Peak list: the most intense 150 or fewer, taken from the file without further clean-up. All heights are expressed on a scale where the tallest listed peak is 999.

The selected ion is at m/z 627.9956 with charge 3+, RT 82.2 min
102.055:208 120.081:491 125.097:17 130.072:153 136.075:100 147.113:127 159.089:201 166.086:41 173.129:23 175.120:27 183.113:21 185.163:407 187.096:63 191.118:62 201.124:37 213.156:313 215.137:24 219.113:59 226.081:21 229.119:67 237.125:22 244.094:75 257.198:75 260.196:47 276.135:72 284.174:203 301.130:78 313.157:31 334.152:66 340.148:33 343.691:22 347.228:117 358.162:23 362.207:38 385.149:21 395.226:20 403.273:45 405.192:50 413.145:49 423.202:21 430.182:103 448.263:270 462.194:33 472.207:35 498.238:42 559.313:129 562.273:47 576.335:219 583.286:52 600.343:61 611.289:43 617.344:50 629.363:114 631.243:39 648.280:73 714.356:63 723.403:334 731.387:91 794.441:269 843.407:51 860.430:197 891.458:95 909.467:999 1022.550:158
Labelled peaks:
| m/z | ion |
|---|---|
| 147.113 | y1 |
| 260.196 | y2 |
| 347.228 | y3 |
| 576.335 | y5 |
| 723.403 | y6 |
| 362.207 | y6++ |
| 794.441 | y7 |
| 909.467 | y8 |
| 1022.550 | y9 |
| 617.344 | b5 |
| 731.387 | b6 |
| 860.430 | b7 |
| 559.313 | y5-NH3 |
| 891.458 | y8-H2O |
| 714.356 | b6-NH3 |
| 843.407 | b7-NH3 |
| 185.163 | a2 |
| 173.129 | internal SL-CO |
| 183.113 | internal SL-H2O |
| 191.118 | internal AF-CO |
| 201.124 | internal SL |
| 219.113 | internal AF |
| 226.081 | internal NE-H2O |
| 229.119 | internal ID |
| 244.094 | internal NE |
| 276.135 | internal FQ |
| 301.130 | internal WN |
| 334.152 | internal FW |
| 340.148 | internal EID-H2O |
| 358.162 | internal EID |
| 405.192 | internal AFW |
| 472.207 | internal NEID |
| 102.055 | imm E |
| 120.081 | imm F |
| 159.089 | imm W |
Proposed sequence: VLAFWNEIDAFQTSLK (almost certain)
Mods: none; Molecular formula: C89H132N20O25; Monoisotopic mass: 1880.9672 Da; Explained intensity: 70%; Bond coverage: 10 of 15; Stretches of unproven order: V1-W5, Q12-T13

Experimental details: Proteolysis was carried out with trypsin.